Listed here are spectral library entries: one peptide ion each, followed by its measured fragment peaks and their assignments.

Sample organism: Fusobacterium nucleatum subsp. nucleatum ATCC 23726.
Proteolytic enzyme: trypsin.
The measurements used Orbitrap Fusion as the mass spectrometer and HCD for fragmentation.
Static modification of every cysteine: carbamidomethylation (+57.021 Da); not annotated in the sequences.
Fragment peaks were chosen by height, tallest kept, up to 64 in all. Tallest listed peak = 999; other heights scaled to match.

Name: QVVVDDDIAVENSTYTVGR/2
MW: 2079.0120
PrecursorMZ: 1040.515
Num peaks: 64
171.148 56 internal-VV-CO
173.451 318
175.117 91 y1
199.144 60 internal-VV
201.122 59
215.106 103
232.141 456 y2
282.183 91
300.153 59
310.178 479 b3-NH3
310.249 50
314.172 143 internal-VVD
330.130 170 internal-VDD
331.213 99 y3
346.089 136 internal-DDD
381.251 252
382.259 70
400.171 44
409.247 599 b4-NH3
409.358 47
415.194 48
427.148 104
432.258 307 y4
445.159 501 internal-VDDD
459.175 60 internal-DDDI
512.237 56
524.276 171 b5-NH3
525.270 43
530.229 107
544.237 180
558.236 45
595.322 135 y5
629.293 89
639.307 45 b6-NH3
696.372 100 y6
730.354 45
736.321 52
754.330 253 b7-NH3
783.400 164 y7
821.393 43
839.423 51
867.409 130 b8-NH3
868.427 93 y16-H2O(2+)
881.438 43
897.448 372 y8
899.445 51
938.462 115 b9-NH3
970.455 45
1008.491 83 y9-H2O
1009.488 105 y9-H2O isotope
1026.493 814 y9
1098.626 56
1125.561 576 y10
1128.547 50
1178.584 76 y11-H2O
1179.568 88 y11-NH3
1180.606 56
1196.602 999 y11
1309.679 128 y12
1310.679 136 y12 isotope
1311.659 55
1424.724 116 y13
1539.719 83 y14
1654.755 130 y15
Est. probability: 99%

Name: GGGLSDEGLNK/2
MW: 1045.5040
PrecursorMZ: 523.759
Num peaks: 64
102.055 65 immonium E
115.049 84 b2
120.080 127
127.049 59
129.101 719 y1-H2O
130.085 219 y1-NH3
136.075 171
143.117 265
147.112 450 y1
157.132 66
171.112 72
172.071 198 b3
173.128 54
173.424 116
173.462 121
183.113 72
185.128 53
200.140 59
201.122 67
203.066 59
209.092 191
218.149 71
221.129 125
222.126 65
226.118 181
231.112 303
240.134 177 internal-GLS-H2O
243.145 79 y2-H2O
244.130 90 y2-NH3
249.123 118
257.161 415 a4
258.146 503 internal-GLS
261.155 433 y2
276.155 446
277.155 69
278.114 77
285.156 54 b4
302.095 58
360.156 176
374.240 81 y3
377.202 309
381.208 79
387.188 81
389.137 94
425.186 117
431.261 202 y4
457.733 58 y9-H2O(2+)
472.241 115
474.218 103
502.226 65
506.262 390
515.757 53
542.298 74 y5-H2O
560.304 233 y5
561.300 70
675.331 230 y6
699.349 138
745.357 61
762.366 999 y7
764.384 112
772.389 61
805.393 210
875.455 57 y8
933.490 78
Est. probability: 99%

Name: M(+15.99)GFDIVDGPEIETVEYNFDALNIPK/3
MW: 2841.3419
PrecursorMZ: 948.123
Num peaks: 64
173.131 96
173.448 866
200.143 127
201.126 111
205.065 104 b2
213.089 83
226.157 118 y2-H2O
227.104 93
228.139 154
229.121 80
244.169 999 y2
245.167 103
247.112 80
262.118 84
284.128 115 internal-GPE
297.160 126
326.176 88
330.175 77
352.139 187 b3
357.253 100 y3
399.162 119
448.190 89 internal-NFDA
467.169 350 b4
468.164 107
471.301 201 y4
482.271 76
498.234 85
512.250 94
516.257 159
527.288 81
552.262 229
561.273 92
580.255 283 b5
584.379 147 y5
615.317 106
651.325 137 a6
655.432 110 y6
656.420 80
679.327 293 b6
724.346 131
770.447 148 y7
771.428 85
788.402 104
794.351 233 b7
823.396 129
851.375 90 b8
853.388 114
917.505 182 y8
951.449 132
1022.527 87
1023.551 83
1031.567 214 y9
1077.471 371 b10
1078.492 200
1080.516 90
1135.609 106
1136.633 82
1194.644 238 y10
1195.630 149
1323.664 202 y11
1402.656 110 b13-H2O
1403.633 121
1464.836 106
1465.789 140
Est. probability: 99%

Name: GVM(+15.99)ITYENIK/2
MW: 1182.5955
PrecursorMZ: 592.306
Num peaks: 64
120.047 83
120.081 62
129.082 50
129.102 999 a2
129.124 62
130.085 134 y1-NH3
136.075 171 immonium Y
147.112 221 y1
148.042 57
157.096 542 b2
169.133 181
173.430 280
173.467 134
175.120 48
195.112 70
197.127 73
200.138 97
233.132 567 internal-M(+15.99)I-CO
237.123 110 internal-TY-CO
240.134 98 b3-CH4SO
244.093 103 internal-EN
260.197 156 y2
261.127 155 internal-M(+15.99)I
265.118 117 internal-TY
275.107 88
293.115 78 internal-YE
298.178 50
304.133 712 b3
357.210 124 y3-NH3
360.187 61
362.177 92 internal-M(+15.99)IT
374.241 274 y3
394.160 54 internal-TYE
407.158 170 internal-YEN
445.732 47
446.235 49
454.267 52 b5-CH4SO
468.241 55
473.250 50
482.263 205 y8-CH4SO(2+)
485.271 80 y4-H2O
492.245 80
503.282 254 y4
508.208 220 internal-TYEN
514.260 51 y8(2+)
520.238 50 internal-YENI
551.292 53
560.313 83
576.274 51
603.282 73
604.270 81
621.292 167
666.347 467 y5
672.350 46
749.376 90 y6-H2O
767.395 985 y6
767.710 51
817.406 50
880.481 500 y7
881.467 215
890.459 125
963.516 219 y8-CH4SO
965.499 60
1027.514 90 y8
Est. probability: 99%